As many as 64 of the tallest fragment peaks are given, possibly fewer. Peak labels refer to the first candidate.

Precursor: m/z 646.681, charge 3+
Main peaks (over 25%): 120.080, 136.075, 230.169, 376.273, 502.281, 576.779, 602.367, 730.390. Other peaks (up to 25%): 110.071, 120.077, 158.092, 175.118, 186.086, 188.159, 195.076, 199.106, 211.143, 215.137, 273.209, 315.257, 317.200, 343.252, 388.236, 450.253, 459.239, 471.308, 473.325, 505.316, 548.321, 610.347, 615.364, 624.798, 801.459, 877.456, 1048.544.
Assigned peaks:
y1 376.27
y2 505.32
y3 602.37
b1 317.20
b2 388.24
b3 502.28
b4 615.36
b5 730.39
b6 877.46
int AN-CO 158.09
int AN 186.09
int LP 211.14
immonium F 120.08
tag ion 230.17
Possible peptides:
#1 [TMT6plex]-SANIDFQM[Oxidation]ALPEK[TMT6plex] (prob. 0.99)
Molecular formula: C80[13C]8H142N18[15N]2O26S; Calculated monoisotopic mass: 1937.0334 Da; Cleavages seen: 9 of 12; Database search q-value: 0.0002; Neutral mass: 1937.021 Da; Stretches of unproven order: Q7-L10

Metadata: Species listed for the study: Mus musculus and Rattus norvegicus. Proteins were subjected to digestion with trypsin. Acquisition instrument: Q Exactive HF.